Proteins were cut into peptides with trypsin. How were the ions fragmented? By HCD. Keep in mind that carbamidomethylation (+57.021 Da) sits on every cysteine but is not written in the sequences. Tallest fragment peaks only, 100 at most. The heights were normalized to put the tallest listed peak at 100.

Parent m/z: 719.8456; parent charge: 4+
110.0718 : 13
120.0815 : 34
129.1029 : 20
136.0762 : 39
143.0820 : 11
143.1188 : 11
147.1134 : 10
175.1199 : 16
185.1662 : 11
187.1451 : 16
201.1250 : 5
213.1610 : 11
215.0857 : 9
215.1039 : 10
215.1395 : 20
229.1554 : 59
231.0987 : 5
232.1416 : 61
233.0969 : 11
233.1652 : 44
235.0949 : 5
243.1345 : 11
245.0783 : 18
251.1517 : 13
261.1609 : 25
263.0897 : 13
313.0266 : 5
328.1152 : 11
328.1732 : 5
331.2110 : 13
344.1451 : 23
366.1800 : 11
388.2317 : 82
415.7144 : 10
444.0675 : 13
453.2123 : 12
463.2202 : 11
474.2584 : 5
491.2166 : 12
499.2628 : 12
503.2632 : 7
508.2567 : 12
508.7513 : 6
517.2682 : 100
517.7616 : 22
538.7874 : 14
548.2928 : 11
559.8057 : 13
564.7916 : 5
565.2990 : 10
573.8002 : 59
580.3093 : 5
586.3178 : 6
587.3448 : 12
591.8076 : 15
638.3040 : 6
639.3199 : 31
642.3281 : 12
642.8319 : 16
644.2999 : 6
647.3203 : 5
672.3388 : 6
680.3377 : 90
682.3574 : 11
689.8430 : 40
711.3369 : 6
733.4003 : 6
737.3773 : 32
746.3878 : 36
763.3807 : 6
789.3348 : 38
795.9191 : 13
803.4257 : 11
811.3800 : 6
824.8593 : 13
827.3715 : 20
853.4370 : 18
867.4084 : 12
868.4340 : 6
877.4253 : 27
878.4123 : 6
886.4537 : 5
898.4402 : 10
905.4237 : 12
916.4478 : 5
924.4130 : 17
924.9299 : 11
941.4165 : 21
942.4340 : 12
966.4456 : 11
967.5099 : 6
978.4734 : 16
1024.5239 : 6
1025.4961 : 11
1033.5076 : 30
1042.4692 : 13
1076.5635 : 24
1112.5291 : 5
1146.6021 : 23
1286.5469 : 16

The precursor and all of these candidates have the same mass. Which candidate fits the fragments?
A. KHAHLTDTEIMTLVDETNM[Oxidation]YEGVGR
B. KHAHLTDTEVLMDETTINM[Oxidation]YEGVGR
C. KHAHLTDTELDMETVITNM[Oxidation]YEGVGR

A; KHAHLTDTEIMTLVDETNM[Oxidation]YEGVGR. Number of matched b and y ions: 22 for A, 13 for B and 16 for C.

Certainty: confident, 99%
Fragment annotation:
110.0718  imm H
136.0762  imm Y
175.1199  y1
185.1662  int LV-CO
187.1451  int LT-CO
213.1610  int LV
215.0857  int MT-H2O
215.1039  int VD
215.1395  int LT
231.0987  int TE
232.1416  y2
233.0969  int MT
243.1345  int EI
245.0783  int DE
251.1517  int HL
331.2110  y3
344.1451  int VDE
388.2317  y4
474.2584  b4
499.2628  y5-H2O
508.2567  b9-H2O++
508.7513  b9-NH3++
517.2682  y5
564.7916  b10-H2O++
573.8002  b10++
587.3448  b5
639.3199  b11++
680.3377  y6
689.8430  b12++
737.3773  b13-H2O++
746.3878  b13++
763.3807  y7-CH4SO
795.9191  b14++
803.4257  b7
827.3715  y7
853.4370  b15++
886.4537  b8-H2O
941.4165  y8
978.4734  y9-CH4SO
1025.4961  b18++
1033.5076  b9
1042.4692  y9
1146.6021  b10
1286.5469  y11